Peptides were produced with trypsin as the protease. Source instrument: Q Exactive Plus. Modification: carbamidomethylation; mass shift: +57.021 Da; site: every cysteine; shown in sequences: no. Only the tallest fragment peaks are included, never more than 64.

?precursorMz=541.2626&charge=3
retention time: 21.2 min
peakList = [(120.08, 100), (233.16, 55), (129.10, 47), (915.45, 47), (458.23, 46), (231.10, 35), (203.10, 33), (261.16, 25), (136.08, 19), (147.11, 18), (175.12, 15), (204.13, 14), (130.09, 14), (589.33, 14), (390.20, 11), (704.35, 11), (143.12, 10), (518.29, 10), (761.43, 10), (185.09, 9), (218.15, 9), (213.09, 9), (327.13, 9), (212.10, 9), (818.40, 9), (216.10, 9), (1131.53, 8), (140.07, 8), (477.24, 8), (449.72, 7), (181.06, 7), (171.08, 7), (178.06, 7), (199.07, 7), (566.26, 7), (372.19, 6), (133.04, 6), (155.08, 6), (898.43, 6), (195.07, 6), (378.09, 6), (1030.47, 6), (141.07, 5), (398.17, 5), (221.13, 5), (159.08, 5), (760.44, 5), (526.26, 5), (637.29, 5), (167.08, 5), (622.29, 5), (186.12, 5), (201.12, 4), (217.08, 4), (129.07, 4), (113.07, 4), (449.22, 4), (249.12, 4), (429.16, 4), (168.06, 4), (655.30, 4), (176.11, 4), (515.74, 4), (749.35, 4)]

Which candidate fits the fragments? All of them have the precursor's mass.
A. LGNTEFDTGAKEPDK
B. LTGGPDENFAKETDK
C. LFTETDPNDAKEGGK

Answer: C (LFTETDPNDAKEGGK). The number of matched b and y ions is 1 for A, 1 for B and 14 for C.

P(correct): 99%
Interpreted peaks:
* 147.11 = y1
* 204.13 = y2
* 390.20 = y4
* 518.29 = y5
* 589.33 = y6
* 704.35 = y7
* 818.40 = y8
* 915.45 = y9
* 458.23 = y9^2
* 1030.47 = y10
* 515.74 = y10^2
* 1131.53 = y11
* 566.26 = y11^2
* 261.16 = b2
* 129.10 = y1-H2O
* 130.09 = y1-NH3
* 186.12 = y2-H2O
* 372.19 = y4-H2O
* 898.43 = y9-NH3
* 449.22 = y9-H2O^2
* 449.72 = y9-NH3^2
* 233.16 = a2
* 185.09 = internal DP-CO
* 199.07 = internal TD-H2O
* 203.10 = internal TE-CO
* 212.10 = internal PN
* 213.09 = internal DP
* 217.08 = internal TD
* 221.13 = internal FT-CO
* 231.10 = internal TE
* 249.12 = internal FT
* 327.13 = internal DPN
* 398.17 = internal PNDA
* 526.26 = internal PNDAK
* 655.30 = internal PNDAKE
* 120.08 = imm. F